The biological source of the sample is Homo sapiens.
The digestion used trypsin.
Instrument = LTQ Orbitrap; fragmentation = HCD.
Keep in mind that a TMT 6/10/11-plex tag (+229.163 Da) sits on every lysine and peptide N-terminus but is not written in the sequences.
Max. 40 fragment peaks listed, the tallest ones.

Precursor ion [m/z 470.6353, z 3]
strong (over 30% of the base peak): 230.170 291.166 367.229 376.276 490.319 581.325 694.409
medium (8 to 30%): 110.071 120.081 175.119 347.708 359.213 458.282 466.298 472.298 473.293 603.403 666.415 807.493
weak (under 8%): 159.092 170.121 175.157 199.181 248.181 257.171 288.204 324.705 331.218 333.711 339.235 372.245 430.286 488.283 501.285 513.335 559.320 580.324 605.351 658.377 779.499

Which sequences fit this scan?
HVDLLINK (confidence 0.99)

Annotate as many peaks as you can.
581.325 b3
291.166 b3++
490.319 y2
230.170 intact tag
694.409 b4
376.276 y1
367.229 b1
603.403 y3
110.071 imm H
473.293 y2-NH3
807.493 b5
466.298 b2
666.415 a4
347.708 b4++
513.335 y7-H2O++
339.235 a1
779.499 a5

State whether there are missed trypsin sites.
Missed cleavages: none.